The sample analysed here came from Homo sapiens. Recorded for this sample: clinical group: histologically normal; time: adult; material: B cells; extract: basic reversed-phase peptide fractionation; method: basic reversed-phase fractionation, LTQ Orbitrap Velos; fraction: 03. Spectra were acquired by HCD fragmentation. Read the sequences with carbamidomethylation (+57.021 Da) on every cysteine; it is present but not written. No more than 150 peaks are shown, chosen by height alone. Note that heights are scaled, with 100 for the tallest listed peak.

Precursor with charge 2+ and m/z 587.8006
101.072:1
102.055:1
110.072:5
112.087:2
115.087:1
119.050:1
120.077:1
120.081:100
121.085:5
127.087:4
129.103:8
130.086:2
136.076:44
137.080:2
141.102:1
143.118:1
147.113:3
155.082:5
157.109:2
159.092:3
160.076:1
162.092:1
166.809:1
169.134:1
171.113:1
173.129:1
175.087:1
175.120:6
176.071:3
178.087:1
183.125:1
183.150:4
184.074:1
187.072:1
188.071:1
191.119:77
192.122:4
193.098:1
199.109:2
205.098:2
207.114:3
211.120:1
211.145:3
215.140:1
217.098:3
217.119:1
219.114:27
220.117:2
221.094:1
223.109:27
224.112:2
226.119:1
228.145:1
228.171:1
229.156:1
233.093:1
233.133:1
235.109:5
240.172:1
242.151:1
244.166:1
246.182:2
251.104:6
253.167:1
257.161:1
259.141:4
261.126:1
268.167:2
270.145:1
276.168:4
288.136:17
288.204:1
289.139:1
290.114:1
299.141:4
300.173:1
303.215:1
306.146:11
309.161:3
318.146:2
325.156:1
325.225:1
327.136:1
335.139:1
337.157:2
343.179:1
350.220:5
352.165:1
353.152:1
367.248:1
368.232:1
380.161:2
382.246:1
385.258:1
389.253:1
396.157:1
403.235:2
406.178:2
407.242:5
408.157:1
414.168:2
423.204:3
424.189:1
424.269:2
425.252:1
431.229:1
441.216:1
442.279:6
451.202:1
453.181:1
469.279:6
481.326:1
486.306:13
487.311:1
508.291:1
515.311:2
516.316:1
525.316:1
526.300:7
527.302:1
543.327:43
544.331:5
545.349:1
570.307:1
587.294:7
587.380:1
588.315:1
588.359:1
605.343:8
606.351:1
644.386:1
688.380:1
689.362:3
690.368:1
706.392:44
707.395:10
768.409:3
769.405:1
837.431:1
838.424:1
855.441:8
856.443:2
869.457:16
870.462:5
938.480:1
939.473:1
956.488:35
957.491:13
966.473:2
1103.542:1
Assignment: AFSYYGPLRT - near certain
Formula: C56H79N13O15; Error: +4.1 ppm; From protein: Serine/arginine-rich splicing factor 7 (SRSF7, Q16629); Position in protein: 30-39; Neutral mass: 1173.587 Da; Order not shown by the fragments: A1-F2, R9-T10
Fragment ions: immonium F at 120.081 | a2 at 191.119 | immonium Y at 136.076 | y6 at 706.392 | y5 at 543.327 | y8 at 956.488 | b2 at 219.114 | internal-SY-CO at 223.109 | b3-H2O at 288.136 | y7 at 869.457 | y4 at 486.306 | y8 M+1 at 957.491 | b3 at 306.146 | y6 M+1 at 707.395 | y5-NH3 at 526.300 | y4-NH3 at 469.279 | internal-SY at 251.104 | y7 M+1 at 870.462 | y5 M+1 at 544.331 | internal-GP at 155.082 | immonium F M+1 at 121.085 | internal-FS at 235.109 | a2 M+1 at 192.122 | internal-YY-CO at 299.141 | y2 at 276.168 | internal-GP-CO at 127.087 | internal-PL-CO at 183.150 | y2-NH3 at 259.141 | y6-NH3 at 689.362 | internal-PL at 211.145 | internal-FS-H2O at 217.098 | internal-FS-CO at 207.114 | immonium R-NH3 at 112.087 | immonium Y M+1 at 137.080 | internal-GPLR at 424.269 | b2 M+1 at 220.117 | internal-YGP at 318.146 | internal-SY-CO M+1 at 224.112 | internal-GPL at 268.167 | internal-SYY at 414.168 | internal-YG at 221.094 | y8-H2O at 938.480 | y6-H2O at 688.380 | b3-H2O M+1 at 289.139 | y5-NH3 M+1 at 527.302 | internal-SYY-H2O at 396.157 | y5-H2O at 525.316 | internal-SY-H2O at 233.093 | internal-YG-CO at 193.098 | internal-YY at 327.136 | y4 M+1 at 487.311 | internal-PLR at 367.248 | y1-H2O at 102.055 | internal-YGPL at 431.229 | y3 at 389.253 | b4-H2O at 451.202 | y6-NH3 M+1 at 690.368